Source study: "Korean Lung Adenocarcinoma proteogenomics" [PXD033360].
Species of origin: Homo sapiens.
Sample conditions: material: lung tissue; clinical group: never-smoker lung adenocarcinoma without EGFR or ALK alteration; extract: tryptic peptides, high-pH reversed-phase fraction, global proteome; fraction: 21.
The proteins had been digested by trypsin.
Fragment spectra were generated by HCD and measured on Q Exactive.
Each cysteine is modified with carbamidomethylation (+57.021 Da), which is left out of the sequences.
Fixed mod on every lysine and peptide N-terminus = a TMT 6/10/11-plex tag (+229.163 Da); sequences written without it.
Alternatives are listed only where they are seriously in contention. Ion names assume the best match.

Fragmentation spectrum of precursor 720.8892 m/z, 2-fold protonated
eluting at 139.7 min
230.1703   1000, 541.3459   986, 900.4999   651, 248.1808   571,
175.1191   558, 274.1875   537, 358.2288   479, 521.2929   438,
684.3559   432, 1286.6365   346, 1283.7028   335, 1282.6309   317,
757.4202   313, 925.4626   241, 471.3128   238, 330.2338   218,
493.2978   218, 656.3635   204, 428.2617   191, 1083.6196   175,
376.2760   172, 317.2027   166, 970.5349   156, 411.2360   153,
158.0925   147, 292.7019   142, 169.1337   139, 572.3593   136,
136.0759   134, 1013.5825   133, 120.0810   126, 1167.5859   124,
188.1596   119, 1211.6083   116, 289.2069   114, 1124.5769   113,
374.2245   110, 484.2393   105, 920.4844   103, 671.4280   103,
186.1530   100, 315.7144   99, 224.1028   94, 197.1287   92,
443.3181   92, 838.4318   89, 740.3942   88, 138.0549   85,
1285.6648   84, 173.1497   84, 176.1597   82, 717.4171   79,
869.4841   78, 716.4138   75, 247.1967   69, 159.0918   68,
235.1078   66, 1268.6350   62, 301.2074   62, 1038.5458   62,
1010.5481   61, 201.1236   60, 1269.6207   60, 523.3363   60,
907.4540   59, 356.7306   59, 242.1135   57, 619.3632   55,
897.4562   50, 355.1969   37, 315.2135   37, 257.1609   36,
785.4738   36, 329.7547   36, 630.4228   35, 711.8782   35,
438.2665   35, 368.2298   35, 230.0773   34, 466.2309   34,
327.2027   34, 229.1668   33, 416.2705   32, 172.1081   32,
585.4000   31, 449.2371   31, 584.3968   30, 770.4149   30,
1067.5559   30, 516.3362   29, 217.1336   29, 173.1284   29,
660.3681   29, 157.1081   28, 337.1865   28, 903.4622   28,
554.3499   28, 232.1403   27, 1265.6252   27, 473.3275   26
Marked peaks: 175.1191 -> y1, 274.1875 -> y2, 660.3681 -> y6, 757.4202 -> y7, 920.4844 -> y8, 1067.5559 -> y9, 1124.5769 -> y10, 317.2027 -> b1, 374.2245 -> b2, 521.2929 -> b3, 684.3559 -> b4, 838.4318 -> b6, 925.4626 -> b7, 1038.5458 -> b8, 1167.5859 -> b9, 157.1081 -> y1-H2O, 158.0925 -> y1-NH3, 257.1609 -> y2-NH3, 740.3942 -> y7-NH3, 903.4622 -> y8-NH3, 907.4540 -> b7-H2O, 289.2069 -> a1, 493.2978 -> a3, 656.3635 -> a4, 1010.5481 -> a8, 711.8782 -> prec-H2O 2+, 224.1028 -> internal PGS-H2O, 242.1135 -> internal PGS, 355.1969 -> internal PGSI, 484.2393 -> internal PGSIE, 120.0810 -> imm F, 136.0759 -> imm Y, 230.1703 -> whole tag
Peptide call: SGFYPGSIEVR (very high)
PTMs: only the fixed ones
Error: +1.9 ppm
Intensity explained: 42%
Bond coverage: 10 of 10
Observed mass: 1439.764 Da